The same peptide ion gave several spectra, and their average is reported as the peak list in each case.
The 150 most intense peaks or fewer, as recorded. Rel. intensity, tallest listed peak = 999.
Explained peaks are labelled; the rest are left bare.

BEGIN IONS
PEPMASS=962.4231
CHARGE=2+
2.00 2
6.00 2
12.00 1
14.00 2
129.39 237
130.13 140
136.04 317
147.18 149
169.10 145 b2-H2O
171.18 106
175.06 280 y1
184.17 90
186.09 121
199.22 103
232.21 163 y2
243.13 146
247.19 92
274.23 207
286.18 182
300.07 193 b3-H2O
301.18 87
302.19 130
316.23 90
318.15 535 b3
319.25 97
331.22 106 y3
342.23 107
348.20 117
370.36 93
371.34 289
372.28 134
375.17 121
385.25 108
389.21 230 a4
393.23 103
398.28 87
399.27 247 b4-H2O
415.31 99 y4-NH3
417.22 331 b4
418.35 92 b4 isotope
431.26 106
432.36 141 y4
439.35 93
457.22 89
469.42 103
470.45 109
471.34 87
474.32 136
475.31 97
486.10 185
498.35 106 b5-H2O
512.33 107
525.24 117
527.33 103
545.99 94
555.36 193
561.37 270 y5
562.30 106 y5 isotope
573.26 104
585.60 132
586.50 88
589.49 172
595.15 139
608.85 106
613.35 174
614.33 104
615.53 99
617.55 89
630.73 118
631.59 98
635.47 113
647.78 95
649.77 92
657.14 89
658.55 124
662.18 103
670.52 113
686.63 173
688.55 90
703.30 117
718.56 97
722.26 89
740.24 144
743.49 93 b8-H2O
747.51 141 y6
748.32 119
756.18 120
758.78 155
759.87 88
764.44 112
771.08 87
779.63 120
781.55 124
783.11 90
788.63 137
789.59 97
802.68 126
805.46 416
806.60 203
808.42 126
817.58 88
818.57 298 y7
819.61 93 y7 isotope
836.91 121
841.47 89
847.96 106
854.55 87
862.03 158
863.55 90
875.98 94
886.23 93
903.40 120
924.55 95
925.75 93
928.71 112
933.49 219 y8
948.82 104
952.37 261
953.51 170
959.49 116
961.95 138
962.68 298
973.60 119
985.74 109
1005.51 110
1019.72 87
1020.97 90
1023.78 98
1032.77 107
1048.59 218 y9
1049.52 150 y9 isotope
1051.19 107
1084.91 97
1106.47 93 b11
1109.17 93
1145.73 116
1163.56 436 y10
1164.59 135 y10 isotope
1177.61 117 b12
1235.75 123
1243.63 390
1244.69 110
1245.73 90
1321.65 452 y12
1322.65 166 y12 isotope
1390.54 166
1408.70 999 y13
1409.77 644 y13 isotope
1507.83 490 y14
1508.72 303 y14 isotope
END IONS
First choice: EGMVVSSADDDAWETVGR (confident, 99%)
PTMs: none
Chemical formula: C79H122N22O32S
Theoretical neutral mass: 1922.8316 Da
Intensity explained: 36%
Order taken from the database: E1-M3, S7-A8

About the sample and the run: Source species: Zea mays. Peptides were fragmented with HCD. The fragment scans are low resolution (about ±0.5 m/z).